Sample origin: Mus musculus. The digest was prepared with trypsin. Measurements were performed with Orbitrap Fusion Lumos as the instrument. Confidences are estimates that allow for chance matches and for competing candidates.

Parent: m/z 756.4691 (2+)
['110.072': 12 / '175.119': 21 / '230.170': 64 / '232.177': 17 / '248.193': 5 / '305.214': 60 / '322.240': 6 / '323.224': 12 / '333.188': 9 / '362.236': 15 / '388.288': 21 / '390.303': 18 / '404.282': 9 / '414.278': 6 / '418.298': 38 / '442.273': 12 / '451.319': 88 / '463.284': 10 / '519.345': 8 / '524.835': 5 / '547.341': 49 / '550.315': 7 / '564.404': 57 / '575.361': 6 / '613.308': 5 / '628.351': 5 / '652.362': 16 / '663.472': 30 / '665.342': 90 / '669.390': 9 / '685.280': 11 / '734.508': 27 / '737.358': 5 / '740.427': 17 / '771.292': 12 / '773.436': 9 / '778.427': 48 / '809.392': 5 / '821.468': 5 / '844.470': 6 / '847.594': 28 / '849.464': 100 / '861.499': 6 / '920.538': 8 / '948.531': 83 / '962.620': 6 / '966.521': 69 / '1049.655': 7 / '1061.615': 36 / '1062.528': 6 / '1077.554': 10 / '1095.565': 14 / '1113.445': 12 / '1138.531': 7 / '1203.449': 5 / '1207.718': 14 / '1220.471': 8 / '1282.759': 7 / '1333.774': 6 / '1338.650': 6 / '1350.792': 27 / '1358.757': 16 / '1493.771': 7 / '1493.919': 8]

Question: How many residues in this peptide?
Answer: The peptide is 9 residues long.

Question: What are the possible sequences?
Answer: (tmtpro)-GTSDLAVLK(tmtpro) 99%

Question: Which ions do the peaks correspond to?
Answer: tag ion 305.214, b1 362.236, y1 451.319, b2 463.284, b3 550.315, y2 564.404, y3 663.472, b4 665.342, y4 734.508, b5 778.427, a6 821.468, y5 847.594, b6 849.464, a7 920.538, b7 948.531, y6 962.620, y7 1049.655, b8 1061.615

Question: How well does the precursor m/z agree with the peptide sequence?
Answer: Compared with the calculated m/z (756.4681), the error amounts to +1.4 ppm.